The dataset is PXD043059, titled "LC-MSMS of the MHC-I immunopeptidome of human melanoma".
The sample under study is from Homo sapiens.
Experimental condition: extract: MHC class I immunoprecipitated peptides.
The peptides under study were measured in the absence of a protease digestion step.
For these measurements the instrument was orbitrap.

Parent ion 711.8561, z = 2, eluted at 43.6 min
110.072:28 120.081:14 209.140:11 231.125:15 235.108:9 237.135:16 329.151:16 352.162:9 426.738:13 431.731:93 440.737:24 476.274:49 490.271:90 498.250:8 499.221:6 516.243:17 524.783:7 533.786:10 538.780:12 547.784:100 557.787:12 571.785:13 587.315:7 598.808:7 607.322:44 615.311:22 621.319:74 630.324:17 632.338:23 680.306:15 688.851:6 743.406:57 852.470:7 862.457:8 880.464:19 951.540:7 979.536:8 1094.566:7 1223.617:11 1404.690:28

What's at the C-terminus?
The residue is tyrosine (Y).

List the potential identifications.
RTEEVKHVDFY
ID confidence: 99%

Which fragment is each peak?
b9++ = 547.78, b7-H2O++ = 431.73, b8++ = 490.27, b10++ = 621.32, b6 = 743.41, immonium H = 110.07, b7++ = 440.74, b5 = 615.31, b7 = 880.46, b4 = 516.24, y2 = 329.15, int HV = 237.14, y5 = 680.31, immonium F = 120.08, b9-H2O++ = 538.78, int HV-CO = 209.14, b10-H2O = 1223.62, int HVD = 352.16, b8 = 979.54, b7-H2O = 862.46, a7 = 852.47, b9 = 1094.57, a5 = 587.32, a8 = 951.54, b4-NH3 = 499.22

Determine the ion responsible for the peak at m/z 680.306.
Ion: y5. m/z: 680.306. Corresponds to the last 5 residues (HVDFY), charge 1+.

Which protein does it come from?
Ectonucleoside triphosphate diphosphohydrolase 6 (ENTPD6, O75354), residues 370 to 380.

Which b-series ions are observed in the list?
b4, b5, b6, b7, b8, b9 and b10.